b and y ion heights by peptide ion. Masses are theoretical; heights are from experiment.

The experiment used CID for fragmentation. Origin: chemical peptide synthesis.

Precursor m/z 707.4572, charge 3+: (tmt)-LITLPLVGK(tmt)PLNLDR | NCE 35
290.1459 [10] = y2
315.6821 [70] = y5++
343.2543 [170] = b1
403.2299 [40] = y3
456.3383 [170] = b2
517.2729 [30] = y4
542.8375 [40] = y7++
557.3860 [210] = b3
571.3481 [140] = y8++
620.8824 [90] = y9++
630.3569 [20] = y5
670.4701 [400] = b4
677.4244 [20] = y10++
697.4810 [340] = b9++
725.9508 [510] = y11++
727.4097 [350] = y6
746.0074 [20] = b10++
767.5228 [20] = b5
782.4928 [90] = y12++
802.5494 [70] = b11++
833.0167 [270] = y13++
859.5709 [100] = b12++
880.6069 [110] = b6
889.5587 [360] = y14++
916.1129 [20] = b13++
973.6263 [1000] = b14++
979.6753 [70] = b7
1036.6968 [20] = b8
1084.6676 [20] = y7
1141.6891 [110] = y8
1240.7574 [40] = y9
1450.8943 [70] = y11
1491.0074 [20] = b10
1604.0916 [10] = b11

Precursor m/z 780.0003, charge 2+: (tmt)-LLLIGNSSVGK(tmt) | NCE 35
343.2543 [340] = b1
376.2757 [70] = y1
433.2972 [280] = y2
456.3383 [590] = b2
532.3656 [110] = y3
569.4224 [860] = b3
619.3976 [160] = y4
682.5065 [540] = b4
706.4297 [190] = y5
739.5280 [150] = b5
820.4726 [170] = y6
853.5709 [120] = b6
877.4941 [1000] = y7
940.6029 [90] = b7
990.5781 [570] = y8
1027.6349 [70] = b8
1103.6622 [320] = y9
1126.7034 [60] = b9
1183.7247 [40] = b10
1216.7462 [240] = y10

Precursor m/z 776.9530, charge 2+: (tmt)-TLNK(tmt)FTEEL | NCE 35
331.2179 [120] = b1
444.3019 [170] = b2
458.3050 [180] = b4++
491.2348 [250] = y4
498.2842 [10] = y6++
531.8392 [230] = b5++
555.3057 [10] = y7++
558.3448 [130] = b3
582.3631 [170] = b6++
611.8477 [20] = y8++
638.3032 [80] = y5
646.8843 [700] = b7++
711.4056 [850] = b8++
915.6028 [80] = b4
995.5611 [1000] = y6
1062.6711 [20] = b5
1109.6040 [90] = y7
1163.7189 [10] = b6
1222.6881 [60] = y8

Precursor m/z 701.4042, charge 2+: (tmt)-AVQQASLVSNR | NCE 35
289.1619 [50] = y2
301.2073 [640] = b1
373.7114 [40] = y7++
376.1939 [210] = y3
400.2757 [620] = b2
437.7407 [20] = y8++
475.2623 [170] = y4
501.7700 [40] = y9++
528.3343 [580] = b3
551.3042 [20] = y10++
588.3464 [190] = y5
656.3929 [650] = b4
675.3784 [500] = y6
727.4300 [400] = b5
746.4155 [510] = y7
814.4620 [470] = b6
874.4741 [600] = y8
927.5461 [650] = b7
1002.5327 [1000] = y9
1026.6145 [820] = b8
1101.6011 [930] = y10
1113.6465 [210] = b9
1227.6895 [380] = b10

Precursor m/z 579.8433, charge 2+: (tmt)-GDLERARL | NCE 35
288.2030 [20] = y2
359.2401 [30] = y3
379.2376 [50] = y6++
400.7268 [20] = b5++
402.2186 [230] = b2
436.7511 [30] = y7++
514.2960 [820] = b7++
515.3412 [1000] = y4
644.3453 [120] = b4
757.4679 [130] = y6
800.4464 [20] = b5
871.4835 [20] = b6
872.4948 [20] = y7

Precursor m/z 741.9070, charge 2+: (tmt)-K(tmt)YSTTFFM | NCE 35
297.1267 [30] = y2
469.7892 [90] = b4++
520.3130 [450] = b5++
587.4281 [50] = b1
593.8472 [1000] = b6++
667.3815 [550] = b7++
750.4915 [10] = b2
837.5234 [20] = b3
938.5712 [30] = b4
1039.6188 [50] = b5
1186.6873 [50] = b6